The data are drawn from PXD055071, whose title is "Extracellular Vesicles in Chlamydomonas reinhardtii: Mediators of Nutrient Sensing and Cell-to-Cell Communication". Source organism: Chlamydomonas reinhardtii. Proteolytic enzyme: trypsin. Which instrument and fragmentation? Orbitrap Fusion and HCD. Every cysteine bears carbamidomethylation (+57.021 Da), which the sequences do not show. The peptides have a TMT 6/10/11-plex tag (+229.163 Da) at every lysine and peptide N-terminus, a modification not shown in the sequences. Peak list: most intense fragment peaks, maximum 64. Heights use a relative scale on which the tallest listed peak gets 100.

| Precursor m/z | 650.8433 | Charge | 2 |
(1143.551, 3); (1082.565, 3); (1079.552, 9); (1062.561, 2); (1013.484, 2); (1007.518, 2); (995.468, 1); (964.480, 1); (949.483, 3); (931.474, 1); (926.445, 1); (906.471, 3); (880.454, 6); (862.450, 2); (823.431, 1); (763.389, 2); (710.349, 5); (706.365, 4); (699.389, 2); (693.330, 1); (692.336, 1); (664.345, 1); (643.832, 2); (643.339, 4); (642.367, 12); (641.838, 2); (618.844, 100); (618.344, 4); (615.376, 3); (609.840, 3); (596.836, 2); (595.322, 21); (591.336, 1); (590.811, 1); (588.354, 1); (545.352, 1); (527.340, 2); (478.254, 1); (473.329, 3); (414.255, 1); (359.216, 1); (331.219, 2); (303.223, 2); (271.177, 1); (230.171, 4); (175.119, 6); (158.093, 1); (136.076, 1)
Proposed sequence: TM(+15.99)IN(+0.98)GYSIR
Estimated confidence: 99%
Molecular formula: C53[13C]4H94N13[15N]O18S; Calculated mass: 1299.6696 Da; Precursor error: +1.9 ppm; Share of listed intensity explained: 78%; Taxon: Chlamydomonas reinhardtii; Precursor neutral mass: 1299.672 Da
Matched peaks: 136.076: Imm-Y | 158.093: y1-NH3 | 175.119: y1 | 230.171: tag ion | 271.177: y2-NH3 | 303.223: a1 | 331.219: b1 | 414.255: b2-CH4SO | 478.254: b2 | 527.340: b3-CH4SO | 591.336: b3 | 595.322: y5 | 618.844: p-CH4SO++ | 641.838: p-H2O++ | 642.367: b4-CH4SO | 692.336: y6-H2O | 699.389: b5-CH4SO | 706.365: b4 | 710.349: y6 | 763.389: b5 | 823.431: y7 | 862.450: b6-CH4SO | 906.471: y8-CH4SO | 926.445: b6 | 949.483: b7-CH4SO | 995.468: b7-H2O | 1013.484: b7 | 1062.561: b8-CH4SO